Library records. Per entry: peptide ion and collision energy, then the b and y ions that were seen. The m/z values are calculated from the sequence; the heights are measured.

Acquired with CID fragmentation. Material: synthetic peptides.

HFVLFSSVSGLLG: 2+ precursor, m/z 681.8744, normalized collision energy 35
1174.625	16% (b11)
1061.542	5% (b10)
1004.520	2% (b9)
917.488	5% (b8)
866.462	1% (y9)
731.388	2% (b6)
719.393	2% (y8)
644.355	100% (b5)
587.816	30% (b11^2+)
531.274	3% (b10^2+)
497.287	3% (b4)
446.261	2% (y5)

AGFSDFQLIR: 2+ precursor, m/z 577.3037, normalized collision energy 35
1082.563	1% (y9)
1025.542	4% (y8)
979.488	63% (b9)
878.473	100% (y7)
866.404	34% (b8)
791.441	59% (y6)
753.320	21% (b7)
676.414	59% (y5)
625.262	16% (b6)
541.785	14% (y9^2+)
529.346	36% (y4)
513.274	98% (y8^2+)
478.193	26% (b5)
439.740	2% (y7^2+)
401.287	39% (y3)
363.166	10% (b4)
288.203	36% (y2)
276.134	13% (b3)
175.119	18% (y1)

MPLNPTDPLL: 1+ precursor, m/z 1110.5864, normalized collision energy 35
979.546	21% (y9)
882.493	2% (y8)
866.408	1% (b8)
769.409	100% (y7)
655.366	21% (y6)
654.328	3% (b6)
457.266	2% (y4)
456.228	9% (b4)
342.239	2% (y3)

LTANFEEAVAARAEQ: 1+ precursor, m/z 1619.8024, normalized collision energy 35
1506.718	3% (y14)
1473.733	100% (b14)
1405.671	9% (y13)
1344.691	10% (b13)
1334.634	10% (y12)
1273.654	27% (b12)
1220.591	8% (y11)
1117.552	2% (b11)
1073.522	4% (y10)
1046.515	4% (b10)
975.478	2% (b9)
944.480	25% (y9)
876.410	2% (b8)
815.437	31% (y8)
744.400	3% (y7)
645.331	3% (y6)
574.294	2% (y5)
503.257	1% (y4)

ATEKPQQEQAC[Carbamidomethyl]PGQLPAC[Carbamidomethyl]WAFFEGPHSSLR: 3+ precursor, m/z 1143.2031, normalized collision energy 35
1874.901	6% (y16)
1834.875	3% (b17)
1763.838	20% (b16)
1761.817	52% (y15)
1666.785	29% (b15)
1664.764	4% (y14)
1628.259	9% (y28^2+)
1627.245	4% (b29^2+)
1593.727	8% (y13)
1570.703	3% (b28^2+)
1563.737	1% (y27^2+)
1553.701	11% (b14)
1527.187	6% (b27^2+)
1499.690	68% (y26^2+)
1483.671	9% (b26^2+)
1451.163	2% (y25^2+)
1433.696	16% (y12)
1425.643	5% (b13)
1415.142	3% (b25^2+)
1387.134	3% (y24^2+)
1368.621	3% (b12)
1366.615	5% (b24^2+)
1338.104	3% (b23^2+)
1323.105	3% (y23^2+)
1273.583	15% (b22^2+)
1271.568	40% (b11)
1258.583	6% (y22^2+)
1247.617	23% (y11)
1200.049	3% (b21^2+)
1194.554	10% (y21^2+)
1176.580	29% (y10)
1159.036	3% (y20^2+)
1126.515	10% (b20^2+)
1111.538	39% (b10)
1090.996	5% (b19^2+)
1079.020	100% (y19^2+)
1040.501	9% (b9)
1030.494	19% (y18^2+)
1029.511	37% (y9)
997.957	6% (b18^2+)
937.954	25% (y16^2+)
917.941	3% (b17^2+)
912.442	8% (b8)
882.443	44% (y8)
881.412	72% (y15^2+)
833.896	12% (b15^2+)
832.886	2% (y14^2+)
797.367	8% (y13^2+)
783.400	4% (b7)
777.354	3% (b14^2+)
753.400	46% (y7)
717.352	3% (y12^2+)
713.325	1% (b13^2+)
696.379	12% (y6)
684.814	2% (b12^2+)
655.341	3% (b6)
636.288	2% (b11^2+)
624.312	2% (y11^2+)
599.326	2% (y5)
588.793	4% (y10^2+)
556.273	3% (b10^2+)
520.754	1% (b9^2+)
515.259	3% (y9^2+)
462.267	6% (y4)
375.235	2% (y3)

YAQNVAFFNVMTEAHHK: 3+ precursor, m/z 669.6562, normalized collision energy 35
922.449	13% (y16^2+)
886.930	52% (y15^2+)
853.398	3% (y7)
822.901	48% (y14^2+)
794.383	1% (b7)
765.880	18% (y13^2+)
722.358	2% (y6)
716.346	100% (y12^2+)
680.827	11% (y11^2+)
647.315	2% (b6)
621.310	1% (y5)
607.293	8% (y10^2+)
576.278	13% (b5)
533.759	2% (y9^2+)
477.209	3% (b4)
363.166	3% (b3)
235.108	4% (b2)

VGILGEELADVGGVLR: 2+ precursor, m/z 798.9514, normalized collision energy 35
1422.784	9% (b15)
1327.722	11% (y13)
1309.700	11% (b14)
1214.638	77% (y12)
1210.631	5% (b13)
1157.616	23% (y11)
1153.610	20% (b12)
1096.589	45% (b11)
1028.573	49% (y10)
997.520	36% (b10)
899.531	56% (y9)
882.493	33% (b9)
811.456	15% (b8)
786.447	99% (y8)
749.417	2% (y15^2+)
720.906	7% (y14^2+)
715.410	85% (y7)
698.372	22% (b7)
664.364	26% (y13^2+)
607.822	1% (y12^2+)
600.383	51% (y6)
569.329	9% (b6)
501.314	100% (y5)
444.293	29% (y4)
440.287	3% (b5)
387.271	5% (y3)
383.265	7% (b4)
288.203	9% (y2)
270.181	8% (b3)

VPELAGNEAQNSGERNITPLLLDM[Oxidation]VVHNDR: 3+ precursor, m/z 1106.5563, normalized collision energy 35
1880.910	16% (b18)
1779.862	8% (b17)
1765.927	5% (y15)
1666.778	3% (b16)
1572.275	16% (b29^2+)
1561.270	22% (y28^2+)
1552.735	11% (b15)
1538.800	30% (y13)
1514.761	8% (b28^2+)
1496.749	32% (y27^2+)
1457.740	30% (b27^2+)
1440.207	78% (y26^2+)
1437.752	65% (y12)
1404.688	100% (y25^2+)
1396.634	16% (b14)
1389.211	8% (b26^2+)
1376.178	8% (y24^2+)
1340.699	11% (y11)
1339.676	19% (b25^2+)
1319.156	19% (y23^2+)
1290.142	8% (b24^2+)
1267.591	5% (b13)
1254.635	41% (y22^2+)
1227.615	11% (y10)
1219.116	11% (y21^2+)
1216.624	27% (b23^2+)
1210.570	11% (b12)
1159.111	22% (b22^2+)
1155.087	16% (y20^2+)
1123.538	8% (b11)
1114.531	16% (y9)
1098.066	3% (y19^2+)
1054.549	27% (y18^2+)
1046.027	19% (b20^2+)
1026.039	32% (y17^2+)
1009.495	14% (b10)
1001.447	27% (y8)
989.485	14% (b19^2+)
961.517	30% (y16^2+)
940.958	27% (b18^2+)
890.435	27% (b17^2+)
886.420	35% (y7)
883.467	11% (y15^2+)
881.436	16% (b9)
833.893	16% (b16^2+)
826.445	14% (y14^2+)
810.399	11% (b8)
776.871	5% (b15^2+)
769.903	22% (y13^2+)
739.385	5% (y6)
719.380	30% (y12^2+)
681.357	5% (b7)
670.853	5% (y11^2+)
640.316	16% (y5)
614.311	5% (y10^2+)
567.314	3% (b6)
541.248	27% (y4)
510.292	8% (b5)
443.714	11% (y7^2+)
439.255	5% (b4)
404.189	3% (y3)

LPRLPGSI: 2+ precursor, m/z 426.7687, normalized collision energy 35
739.446	29% (y7)
721.436	51% (b7)
642.393	19% (y6)
634.404	23% (b6)
577.382	3% (b5)
486.292	4% (y5)
480.329	42% (b4)
373.208	36% (y4)
370.227	100% (y7^2+)
367.245	6% (b3)
361.221	45% (b7^2+)
289.195	2% (b5^2+)
276.155	2% (y3)
219.134	12% (y2)
211.144	5% (b2)
132.102	9% (y1)

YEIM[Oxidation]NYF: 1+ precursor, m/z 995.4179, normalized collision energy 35
832.355	1% (y6)
830.339	100% (b6)
703.312	13% (y5)
667.276	15% (b5)
590.228	8% (y4)
553.233	13% (b4)
443.193	1% (y3)
406.197	2% (b3)

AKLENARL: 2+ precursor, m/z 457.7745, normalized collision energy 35
715.410	100% (y6)
602.326	40% (y5)
473.283	18% (y4)
442.266	6% (b4)
422.256	20% (y7^2+)
392.227	9% (b7^2+)
359.240	4% (y3)
314.177	2% (b6^2+)
313.223	9% (b3)
288.203	1% (y2)
200.139	26% (b2)

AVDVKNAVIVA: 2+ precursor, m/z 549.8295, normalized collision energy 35
928.546	3% (y9)
910.536	41% (b9)
797.452	11% (b8)
714.451	1% (y7)
698.383	2% (b7)
513.303	1% (b5)
505.306	100% (b10^2+)
455.771	24% (b9^2+)
401.276	1% (y4)
399.229	1% (b8^2+)
385.208	2% (b4)
302.207	3% (y3)
189.123	6% (y2)

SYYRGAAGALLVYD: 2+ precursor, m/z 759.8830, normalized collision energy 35
1268.663	2% (y12)
1222.658	100% (b12)
1123.589	59% (b11)
1105.600	3% (y11)
1010.505	41% (b10)
949.499	4% (y10)
897.421	24% (b9)
892.477	4% (y9)
826.384	5% (b8)
821.440	8% (y8)
769.363	15% (b7)
750.403	46% (y7)
716.367	14% (y13^2+)
698.326	14% (b6)
693.382	59% (y6)
634.835	7% (y12^2+)
627.289	36% (b5)
622.345	17% (y5)
611.833	68% (b12^2+)
570.267	8% (b4)
562.298	57% (b11^2+)
553.304	15% (y11^2+)
509.261	13% (y4)
505.756	15% (b10^2+)
449.214	2% (b9^2+)
414.166	2% (b3)
396.177	13% (y3)
385.185	3% (b7^2+)
297.108	42% (y2)